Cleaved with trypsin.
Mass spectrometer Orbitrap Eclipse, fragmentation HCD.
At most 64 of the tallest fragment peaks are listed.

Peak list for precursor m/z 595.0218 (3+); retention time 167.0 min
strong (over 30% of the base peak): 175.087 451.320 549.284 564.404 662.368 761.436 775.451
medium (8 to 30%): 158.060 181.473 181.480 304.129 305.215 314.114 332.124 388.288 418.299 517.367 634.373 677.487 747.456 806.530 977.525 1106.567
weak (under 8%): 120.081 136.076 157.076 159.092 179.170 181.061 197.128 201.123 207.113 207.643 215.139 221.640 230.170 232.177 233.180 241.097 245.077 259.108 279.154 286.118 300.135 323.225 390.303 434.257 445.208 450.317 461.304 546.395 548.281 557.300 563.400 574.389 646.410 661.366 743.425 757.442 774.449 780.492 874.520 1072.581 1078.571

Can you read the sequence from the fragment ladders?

Precursor m/z 595.0218, charge 3+, neutral mass 1782.044 Da.

Stepping through the y ions from the C-terminus, beginning from water plus a proton (19.018):
y1 451.320: +432.302 = K(+304.21)
y2 564.404: +113.084 = L/I
y3 677.487: +113.083 = L/I
y4 806.530: +129.043 = E
Mass difference, last y ion to MH+: 976.52 = an unassigned stretch

b series | from N-terminus | start H+ (1.007):
b1 434.257: +433.250 = E with the terminal +304.21
b2 549.284: +115.027 = D
b3 662.368: +113.084 = L/I
b4 775.451: +113.083 = L/I
b ion 977.525: +202.074 = a gap, perhaps A + M, or D + S
b ion 1106.567: +129.042 = E
MH+ minus water minus the last b ion: 658.47 = an unassigned stretch

These steps get as far as (tmtpro)-EDLL(202.074 Da)ELLK(tmtpro), leaving the gaps open. Read L as L or I.

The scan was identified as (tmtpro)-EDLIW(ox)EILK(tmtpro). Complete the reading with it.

202.074 = W(ox) (calculated 202.074)
Its calculated mass is 1782.042 Da, and the precursor gives 1782.044.

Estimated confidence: 90%
Peaks accounted for: b4 (775.451); b3 (662.368); y1 (451.320); y2 (564.404); b2 (549.284); int(W(ox)E) (332.124); cleaved tag (305.215); a4 (747.456); b6 (1106.567); int(W(ox)E-18) (314.114); y3 (677.487); a3 (634.373); int(W(ox)E-28) (304.129); y4 (806.530); b5 (977.525); b1 (434.257); int(IW(ox)E) (445.208); a6 (1078.571); Imm-W (159.092); b4-18 (757.442); y2-18 (546.395)